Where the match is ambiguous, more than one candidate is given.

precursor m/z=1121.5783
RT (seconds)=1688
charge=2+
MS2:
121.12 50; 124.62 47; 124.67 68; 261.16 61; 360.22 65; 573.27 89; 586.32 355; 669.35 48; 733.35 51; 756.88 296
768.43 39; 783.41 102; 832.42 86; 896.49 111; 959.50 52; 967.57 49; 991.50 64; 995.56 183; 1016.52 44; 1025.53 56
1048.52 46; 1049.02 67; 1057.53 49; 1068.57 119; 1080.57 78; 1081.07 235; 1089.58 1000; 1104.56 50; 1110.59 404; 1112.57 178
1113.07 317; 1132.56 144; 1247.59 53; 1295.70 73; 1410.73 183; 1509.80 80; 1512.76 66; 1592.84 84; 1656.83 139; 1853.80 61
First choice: NRSNTPILVDGKDVM[+15.9949]PEVNK
Confidence: 0.99
Modifications: oxidation on M15; Precursor error: -0.1 ppm; Share of listed intensity explained: 79%; Cleavages seen: 12 of 19; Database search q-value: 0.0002; From protein: Glucose-6-phosphate isomerase (GPI, P06744); Protein's organism: Homo sapiens; Order taken from the database: N1-T5, P6-I7, G11-K12, P16-E17
Fragment matches:
261.16: y2
360.22: y3
586.32: y5
733.35: y6
832.42: y7
1132.56: y10
1247.59: y11
573.27: b5
783.41: b7
896.49: b8
995.56: b9
1110.59: b10
1295.70: b12
1410.73: b13
1509.80: b14
1656.83: b15
991.50: b18 2+
1048.52: b19 2+
669.35: y6-CH4SO
768.43: y7-CH4SO
1057.53: y9-H2O
1068.57: y10-CH4SO
1592.84: b15-CH4SO
967.57: a9
1089.58: parent-CH4SO 2+
1112.57: parent-H2O 2+
1113.07: parent-NH3 2+
1049.02: b19 2+ isotope

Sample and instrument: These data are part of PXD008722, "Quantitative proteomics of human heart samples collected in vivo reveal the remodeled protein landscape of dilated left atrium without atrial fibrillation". Sample source (organism): Homo sapiens. Sample conditions: material: right atrium biopsy; clinical group: mitral valve regurgitation; fraction: 1. For digestion, trypsin was used. Instrument: Q Exactive; fragmentation: HCD.